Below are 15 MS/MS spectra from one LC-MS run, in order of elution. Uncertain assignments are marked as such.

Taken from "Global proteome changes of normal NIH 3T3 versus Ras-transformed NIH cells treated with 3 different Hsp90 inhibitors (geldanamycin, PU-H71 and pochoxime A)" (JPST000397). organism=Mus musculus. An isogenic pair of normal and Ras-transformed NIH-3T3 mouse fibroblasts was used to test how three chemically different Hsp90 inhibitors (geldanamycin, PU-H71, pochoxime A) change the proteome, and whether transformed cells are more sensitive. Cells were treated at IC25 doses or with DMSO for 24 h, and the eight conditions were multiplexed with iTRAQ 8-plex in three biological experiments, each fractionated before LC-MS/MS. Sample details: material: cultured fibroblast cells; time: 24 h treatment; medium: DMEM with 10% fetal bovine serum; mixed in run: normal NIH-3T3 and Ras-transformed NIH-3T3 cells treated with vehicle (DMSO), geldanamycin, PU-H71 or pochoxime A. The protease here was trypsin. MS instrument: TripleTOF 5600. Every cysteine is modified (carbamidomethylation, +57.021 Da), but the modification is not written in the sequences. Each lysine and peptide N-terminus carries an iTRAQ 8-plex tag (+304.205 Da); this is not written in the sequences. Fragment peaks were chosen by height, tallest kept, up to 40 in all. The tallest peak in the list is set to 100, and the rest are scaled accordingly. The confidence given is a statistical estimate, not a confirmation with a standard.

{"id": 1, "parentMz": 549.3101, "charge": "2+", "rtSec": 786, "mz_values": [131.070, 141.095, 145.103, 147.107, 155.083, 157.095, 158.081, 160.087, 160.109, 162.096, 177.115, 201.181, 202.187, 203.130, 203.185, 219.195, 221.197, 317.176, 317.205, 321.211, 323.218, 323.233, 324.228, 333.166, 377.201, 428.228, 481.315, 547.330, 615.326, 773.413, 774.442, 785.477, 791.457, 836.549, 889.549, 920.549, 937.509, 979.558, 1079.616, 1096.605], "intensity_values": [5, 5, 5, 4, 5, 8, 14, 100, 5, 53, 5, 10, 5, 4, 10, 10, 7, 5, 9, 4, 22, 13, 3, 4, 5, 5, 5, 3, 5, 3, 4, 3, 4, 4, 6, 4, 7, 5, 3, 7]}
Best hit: no reliable match

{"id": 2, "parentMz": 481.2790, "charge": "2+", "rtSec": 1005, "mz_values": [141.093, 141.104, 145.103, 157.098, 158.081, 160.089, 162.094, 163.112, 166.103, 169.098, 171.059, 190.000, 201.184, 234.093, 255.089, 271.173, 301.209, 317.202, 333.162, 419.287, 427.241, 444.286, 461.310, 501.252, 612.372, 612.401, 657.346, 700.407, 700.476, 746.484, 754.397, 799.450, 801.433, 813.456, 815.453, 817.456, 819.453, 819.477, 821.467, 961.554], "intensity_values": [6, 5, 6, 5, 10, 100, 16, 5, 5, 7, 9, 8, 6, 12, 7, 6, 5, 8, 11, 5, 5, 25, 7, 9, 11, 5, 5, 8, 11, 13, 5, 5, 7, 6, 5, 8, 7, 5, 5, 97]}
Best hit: no peptide assigned

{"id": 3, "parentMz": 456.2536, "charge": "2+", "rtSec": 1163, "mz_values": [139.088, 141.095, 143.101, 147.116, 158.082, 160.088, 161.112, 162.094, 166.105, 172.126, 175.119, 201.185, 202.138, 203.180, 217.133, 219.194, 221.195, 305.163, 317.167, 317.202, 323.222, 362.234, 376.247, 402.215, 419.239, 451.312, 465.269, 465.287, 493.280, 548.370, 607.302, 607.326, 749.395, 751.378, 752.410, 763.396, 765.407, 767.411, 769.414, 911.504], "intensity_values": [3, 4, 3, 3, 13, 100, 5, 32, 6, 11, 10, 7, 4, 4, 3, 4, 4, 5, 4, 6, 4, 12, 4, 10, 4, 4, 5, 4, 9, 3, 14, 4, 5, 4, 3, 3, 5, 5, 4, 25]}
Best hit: unassigned

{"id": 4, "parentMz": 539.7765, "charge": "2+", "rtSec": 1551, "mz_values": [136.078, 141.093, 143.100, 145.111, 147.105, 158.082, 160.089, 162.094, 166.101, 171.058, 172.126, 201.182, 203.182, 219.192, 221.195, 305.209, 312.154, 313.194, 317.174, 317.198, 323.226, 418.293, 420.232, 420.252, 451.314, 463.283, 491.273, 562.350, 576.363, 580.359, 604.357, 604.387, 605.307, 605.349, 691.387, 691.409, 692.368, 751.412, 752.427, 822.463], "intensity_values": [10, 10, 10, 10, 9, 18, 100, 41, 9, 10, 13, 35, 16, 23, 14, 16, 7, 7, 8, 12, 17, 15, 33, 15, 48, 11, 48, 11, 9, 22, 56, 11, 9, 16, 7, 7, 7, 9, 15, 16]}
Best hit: unassigned

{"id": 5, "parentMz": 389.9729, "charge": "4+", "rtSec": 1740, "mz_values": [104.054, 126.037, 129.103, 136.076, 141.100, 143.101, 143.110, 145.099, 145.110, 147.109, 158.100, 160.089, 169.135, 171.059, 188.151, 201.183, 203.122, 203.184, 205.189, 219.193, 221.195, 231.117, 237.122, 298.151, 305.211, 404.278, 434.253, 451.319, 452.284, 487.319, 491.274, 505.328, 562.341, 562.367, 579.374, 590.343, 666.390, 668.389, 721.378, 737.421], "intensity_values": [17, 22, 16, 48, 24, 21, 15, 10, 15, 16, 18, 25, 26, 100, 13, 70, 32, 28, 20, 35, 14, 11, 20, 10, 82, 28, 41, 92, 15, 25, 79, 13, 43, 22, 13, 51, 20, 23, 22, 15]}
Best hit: no peptide assigned

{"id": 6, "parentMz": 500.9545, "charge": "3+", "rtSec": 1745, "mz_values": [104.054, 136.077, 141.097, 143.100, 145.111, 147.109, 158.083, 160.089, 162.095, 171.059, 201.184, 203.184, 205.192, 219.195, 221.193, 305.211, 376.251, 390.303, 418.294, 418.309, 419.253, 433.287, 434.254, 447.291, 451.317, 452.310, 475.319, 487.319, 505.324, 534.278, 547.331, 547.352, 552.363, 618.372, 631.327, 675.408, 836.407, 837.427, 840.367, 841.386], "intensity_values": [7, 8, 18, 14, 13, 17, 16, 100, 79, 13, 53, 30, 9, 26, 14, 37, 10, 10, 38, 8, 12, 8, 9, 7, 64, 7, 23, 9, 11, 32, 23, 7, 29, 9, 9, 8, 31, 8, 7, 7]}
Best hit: LGMDDLTK
Estimated confidence: 0.85
Other candidates: none found
Annotated peaks: immonium M (104.054), whole tag (305.211), a1 (390.303), b1 (418.294), y1 (451.317), b2 (475.319), y2 (552.363), b5 (836.407)

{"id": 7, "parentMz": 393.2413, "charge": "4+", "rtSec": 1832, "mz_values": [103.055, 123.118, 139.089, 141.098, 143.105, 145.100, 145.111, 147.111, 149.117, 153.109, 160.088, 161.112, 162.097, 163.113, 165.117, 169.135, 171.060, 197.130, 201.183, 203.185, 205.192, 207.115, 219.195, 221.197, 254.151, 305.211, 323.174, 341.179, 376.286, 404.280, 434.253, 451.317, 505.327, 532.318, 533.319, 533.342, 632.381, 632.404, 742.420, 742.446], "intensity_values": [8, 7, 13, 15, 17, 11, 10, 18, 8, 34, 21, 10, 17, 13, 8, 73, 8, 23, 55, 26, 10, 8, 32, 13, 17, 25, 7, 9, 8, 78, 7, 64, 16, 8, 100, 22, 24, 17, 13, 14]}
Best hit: VEVPVGSFK
Estimated confidence: 0.99
Other candidates: none found
Annotated peaks: internal-PVG (254.151), whole tag (305.211), internal-PVGS (341.179), a1 (376.286), b1 (404.280), y1 (451.317), a2 (505.327), b2 (533.319), b3 (632.381), y4 (742.446)

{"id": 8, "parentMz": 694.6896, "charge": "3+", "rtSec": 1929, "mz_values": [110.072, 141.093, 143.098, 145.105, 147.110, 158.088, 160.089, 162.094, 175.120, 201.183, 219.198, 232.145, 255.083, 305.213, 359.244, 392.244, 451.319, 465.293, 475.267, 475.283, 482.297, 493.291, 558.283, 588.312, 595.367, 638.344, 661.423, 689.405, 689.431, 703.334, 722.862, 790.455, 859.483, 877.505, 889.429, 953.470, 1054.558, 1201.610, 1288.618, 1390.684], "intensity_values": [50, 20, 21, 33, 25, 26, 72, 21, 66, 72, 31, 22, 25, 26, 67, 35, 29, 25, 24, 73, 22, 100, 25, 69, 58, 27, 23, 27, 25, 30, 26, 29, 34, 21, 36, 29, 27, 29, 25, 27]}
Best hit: unknown

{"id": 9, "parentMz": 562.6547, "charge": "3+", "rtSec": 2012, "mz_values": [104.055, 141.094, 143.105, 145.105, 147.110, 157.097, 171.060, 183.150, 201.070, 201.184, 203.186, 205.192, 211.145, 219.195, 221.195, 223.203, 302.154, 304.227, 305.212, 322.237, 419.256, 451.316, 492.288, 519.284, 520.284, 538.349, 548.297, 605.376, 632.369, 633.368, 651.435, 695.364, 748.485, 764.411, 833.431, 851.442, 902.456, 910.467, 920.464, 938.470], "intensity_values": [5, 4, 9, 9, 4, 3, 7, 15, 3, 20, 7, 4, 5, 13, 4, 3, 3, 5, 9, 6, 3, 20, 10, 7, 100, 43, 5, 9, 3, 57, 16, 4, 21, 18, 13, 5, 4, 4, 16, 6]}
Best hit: no peptide assigned

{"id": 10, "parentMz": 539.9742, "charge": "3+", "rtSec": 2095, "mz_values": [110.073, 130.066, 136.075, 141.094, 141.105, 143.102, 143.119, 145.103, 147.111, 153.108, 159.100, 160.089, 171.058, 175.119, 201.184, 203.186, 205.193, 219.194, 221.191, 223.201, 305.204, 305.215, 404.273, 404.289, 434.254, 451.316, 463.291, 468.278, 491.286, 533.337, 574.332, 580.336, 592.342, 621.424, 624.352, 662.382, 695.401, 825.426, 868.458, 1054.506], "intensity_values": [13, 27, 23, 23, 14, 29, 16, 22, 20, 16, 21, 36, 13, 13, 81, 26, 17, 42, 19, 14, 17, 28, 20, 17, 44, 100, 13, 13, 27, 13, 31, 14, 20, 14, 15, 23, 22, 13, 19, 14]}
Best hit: WTFEEGIK
Estimated confidence: 0.85
Other candidates: none found
Annotated peaks: y1 (451.316), a1 (463.291), b1 (491.286), b2-H2O (574.332), b2 (592.342), y3 (621.424), b4 (868.458), b6 (1054.506)

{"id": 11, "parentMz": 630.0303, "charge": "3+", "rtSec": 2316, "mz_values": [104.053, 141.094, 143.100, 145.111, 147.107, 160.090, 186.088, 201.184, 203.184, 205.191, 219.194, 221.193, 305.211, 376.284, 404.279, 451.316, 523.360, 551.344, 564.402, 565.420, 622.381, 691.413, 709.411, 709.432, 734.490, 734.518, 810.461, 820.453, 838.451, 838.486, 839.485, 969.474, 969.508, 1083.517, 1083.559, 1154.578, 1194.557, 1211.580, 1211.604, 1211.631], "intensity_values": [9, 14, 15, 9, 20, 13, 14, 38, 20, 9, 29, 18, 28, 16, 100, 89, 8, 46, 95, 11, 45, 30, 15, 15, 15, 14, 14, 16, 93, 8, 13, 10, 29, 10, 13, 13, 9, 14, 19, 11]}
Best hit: VFASEMNAGIIK
Estimated confidence: 0.99
Other candidates: none found
Annotated peaks: immonium M (104.053), internal-NA (186.088), whole tag (305.211), a1 (376.284), b1 (404.279), y1 (451.316), a2 (523.360), b2 (551.344), y2 (564.402), b3 (622.381), b4-H2O (691.413), b4 (709.411), y4 (734.518), a5 (810.461), b5-H2O (820.453), b5 (838.451), b6 (969.508), b7 (1083.559), b8 (1154.578), b9-NH3 (1194.557), b9 (1211.604)

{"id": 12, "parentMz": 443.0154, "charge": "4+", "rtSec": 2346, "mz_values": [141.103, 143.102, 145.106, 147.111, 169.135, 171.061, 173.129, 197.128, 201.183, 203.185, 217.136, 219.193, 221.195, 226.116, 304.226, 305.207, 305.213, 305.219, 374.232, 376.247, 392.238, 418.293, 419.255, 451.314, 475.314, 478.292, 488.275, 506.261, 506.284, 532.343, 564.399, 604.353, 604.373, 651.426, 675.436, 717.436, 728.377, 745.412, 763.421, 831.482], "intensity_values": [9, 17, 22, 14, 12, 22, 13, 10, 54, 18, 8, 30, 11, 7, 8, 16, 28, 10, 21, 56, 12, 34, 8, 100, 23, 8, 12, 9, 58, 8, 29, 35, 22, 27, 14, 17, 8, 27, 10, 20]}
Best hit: LGSGGRGRCIK
Estimated confidence: 0.80
Other candidates: none found
Annotated peaks: whole tag (305.213), b1 (418.293), y1 (451.314), b2 (475.314), y2 (564.399), y8 2+ (604.353)

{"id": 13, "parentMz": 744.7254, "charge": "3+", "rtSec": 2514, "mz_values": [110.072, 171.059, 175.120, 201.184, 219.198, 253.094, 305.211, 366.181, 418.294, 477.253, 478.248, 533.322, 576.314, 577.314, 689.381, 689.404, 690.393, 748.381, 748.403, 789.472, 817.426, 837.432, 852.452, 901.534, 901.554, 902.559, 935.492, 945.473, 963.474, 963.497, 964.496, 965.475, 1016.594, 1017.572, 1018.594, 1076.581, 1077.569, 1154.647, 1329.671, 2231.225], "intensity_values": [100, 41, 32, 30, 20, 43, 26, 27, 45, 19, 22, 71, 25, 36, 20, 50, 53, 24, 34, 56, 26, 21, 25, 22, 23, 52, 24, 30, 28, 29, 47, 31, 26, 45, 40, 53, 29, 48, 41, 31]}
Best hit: none found

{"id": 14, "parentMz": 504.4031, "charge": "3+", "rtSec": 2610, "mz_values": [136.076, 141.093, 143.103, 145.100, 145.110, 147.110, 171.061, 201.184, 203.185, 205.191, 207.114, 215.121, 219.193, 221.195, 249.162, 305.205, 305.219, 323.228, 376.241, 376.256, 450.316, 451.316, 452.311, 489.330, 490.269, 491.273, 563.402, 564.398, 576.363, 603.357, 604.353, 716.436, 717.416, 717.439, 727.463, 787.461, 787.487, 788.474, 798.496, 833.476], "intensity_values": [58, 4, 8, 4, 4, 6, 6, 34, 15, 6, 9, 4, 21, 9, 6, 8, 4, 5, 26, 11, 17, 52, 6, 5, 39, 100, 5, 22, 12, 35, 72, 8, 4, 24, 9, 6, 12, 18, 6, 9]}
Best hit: not identified

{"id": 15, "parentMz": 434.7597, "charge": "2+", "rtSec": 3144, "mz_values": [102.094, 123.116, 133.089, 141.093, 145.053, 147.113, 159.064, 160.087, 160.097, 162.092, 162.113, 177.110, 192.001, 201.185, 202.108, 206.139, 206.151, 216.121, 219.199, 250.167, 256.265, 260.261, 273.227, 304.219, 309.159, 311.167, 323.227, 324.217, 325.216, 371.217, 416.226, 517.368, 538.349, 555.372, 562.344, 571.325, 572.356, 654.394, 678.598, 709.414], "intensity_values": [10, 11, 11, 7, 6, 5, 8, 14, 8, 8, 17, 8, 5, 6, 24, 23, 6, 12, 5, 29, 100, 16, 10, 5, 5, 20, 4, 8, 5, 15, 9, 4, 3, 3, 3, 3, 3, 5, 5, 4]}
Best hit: unidentified